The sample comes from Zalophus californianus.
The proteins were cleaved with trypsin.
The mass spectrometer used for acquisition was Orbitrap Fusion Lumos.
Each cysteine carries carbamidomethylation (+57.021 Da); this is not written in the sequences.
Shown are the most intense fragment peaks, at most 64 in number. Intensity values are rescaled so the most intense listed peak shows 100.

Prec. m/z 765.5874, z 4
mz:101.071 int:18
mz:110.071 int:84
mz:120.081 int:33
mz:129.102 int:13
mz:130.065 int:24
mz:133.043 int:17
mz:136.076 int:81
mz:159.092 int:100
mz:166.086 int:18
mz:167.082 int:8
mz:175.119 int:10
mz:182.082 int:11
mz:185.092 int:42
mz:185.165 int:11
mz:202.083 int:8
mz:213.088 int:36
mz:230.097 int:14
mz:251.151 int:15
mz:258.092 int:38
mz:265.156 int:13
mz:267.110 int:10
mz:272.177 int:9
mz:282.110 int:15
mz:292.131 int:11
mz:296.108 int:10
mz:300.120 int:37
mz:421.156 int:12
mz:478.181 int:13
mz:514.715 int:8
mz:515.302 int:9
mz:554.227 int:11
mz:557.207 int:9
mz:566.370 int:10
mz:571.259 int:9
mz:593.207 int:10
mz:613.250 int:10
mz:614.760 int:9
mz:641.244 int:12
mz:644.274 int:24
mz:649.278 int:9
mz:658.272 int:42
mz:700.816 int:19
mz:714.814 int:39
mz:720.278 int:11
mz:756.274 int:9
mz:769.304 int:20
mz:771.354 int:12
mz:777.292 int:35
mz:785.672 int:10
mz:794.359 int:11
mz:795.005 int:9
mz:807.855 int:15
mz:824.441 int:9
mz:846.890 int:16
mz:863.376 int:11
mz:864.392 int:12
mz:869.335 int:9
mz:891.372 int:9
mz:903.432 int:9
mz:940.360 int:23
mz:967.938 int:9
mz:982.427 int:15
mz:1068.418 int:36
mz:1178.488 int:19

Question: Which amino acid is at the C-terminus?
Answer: Phenylalanine (F)

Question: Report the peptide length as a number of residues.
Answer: Residues: 26.

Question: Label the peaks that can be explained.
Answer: 166.086 is y1 +F, 265.156 is y2 +V, 515.302 is y4 +HL, 824.441 is y7 +HTA, 846.890 is y15^2, 903.432 is y16^2 +L, 213.088 is b2 +DP, 300.120 is b3 +S, 557.207 is b5 +PC, 720.278 is b6 +Y, 777.292 is b7 +G, 940.360 is b8 +Y, 1068.418 is b9 +Q, 794.359 is y14-H2O^2, 282.110 is b3-H2O, 1178.488 is b20-NH3^2, 185.092 is a2, 230.097 is PC-CO internal, 251.151 is HL internal, 258.092 is PC internal, 267.110 is EH internal, 292.131 is YQ internal, 421.156 is PCY internal, 478.181 is PCYG internal, 641.244 is PCYGY internal, 769.304 is PCYGYQ internal, 101.071 is Q immonium, 110.071 is H immonium, 120.081 is F immonium, 133.043 is C(cam) immonium, 136.076 is Y immonium, 159.092 is W immonium

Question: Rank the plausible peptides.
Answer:
- DPSPCYGYQWLSAEHEEADHTAHLVF, high

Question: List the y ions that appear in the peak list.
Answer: y1, y2, y4, y7, y15 and y16.

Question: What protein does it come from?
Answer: Alpha-2-macroglobulin (LOC113922167, A0A6J2D0A8), residues 427 to 452.

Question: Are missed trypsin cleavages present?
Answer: Zero missed sites.